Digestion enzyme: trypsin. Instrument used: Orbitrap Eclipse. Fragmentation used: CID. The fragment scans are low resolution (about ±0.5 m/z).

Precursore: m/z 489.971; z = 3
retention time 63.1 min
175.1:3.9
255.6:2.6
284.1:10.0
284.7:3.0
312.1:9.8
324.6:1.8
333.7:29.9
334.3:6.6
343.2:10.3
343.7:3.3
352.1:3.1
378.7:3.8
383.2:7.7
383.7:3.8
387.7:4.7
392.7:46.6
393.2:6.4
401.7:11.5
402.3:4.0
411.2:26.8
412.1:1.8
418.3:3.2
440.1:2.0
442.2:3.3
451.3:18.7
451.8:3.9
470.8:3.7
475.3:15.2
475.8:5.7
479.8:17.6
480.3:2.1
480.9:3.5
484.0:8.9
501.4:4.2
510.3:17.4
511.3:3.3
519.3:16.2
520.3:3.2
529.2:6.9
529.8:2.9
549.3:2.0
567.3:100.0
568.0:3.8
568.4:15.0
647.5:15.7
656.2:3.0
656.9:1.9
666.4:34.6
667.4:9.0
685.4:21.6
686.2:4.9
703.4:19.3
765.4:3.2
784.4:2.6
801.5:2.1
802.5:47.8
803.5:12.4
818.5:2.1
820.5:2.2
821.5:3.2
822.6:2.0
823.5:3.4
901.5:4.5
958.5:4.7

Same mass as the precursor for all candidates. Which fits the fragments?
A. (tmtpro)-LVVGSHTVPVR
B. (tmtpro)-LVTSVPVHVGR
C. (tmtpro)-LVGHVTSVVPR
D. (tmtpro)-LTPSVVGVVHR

D fits best. The counts of b and y ions that match are 4 for A, 6 for B, 4 for C and 19 for D.

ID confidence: confident
Marked peaks: y1 at 175.1, y2 at 312.1, y3 at 411.2, y4 at 510.3, y5 at 567.3, y5^2+ at 284.1, y6 at 666.4, y6^2+ at 333.7, y7 at 765.4, y7^2+ at 383.2, y9^2+ at 475.3, b1 at 418.3, b2 at 519.3, b4 at 703.4, b5 at 802.5, b5^2+ at 401.7, b6 at 901.5, b6^2+ at 451.3, b7 at 958.5, b7^2+ at 479.8, b10^2+ at 647.5, b2-H2O at 501.4, b4-H2O at 685.4, b5-H2O^2+ at 392.7, precursor-H2O^3+ at 484.0, y3 M+1 at 412.1, y4 M+1 at 511.3, y6 M+1 at 667.4, b4-H2O M+1 at 686.2, b5 M+1 at 803.5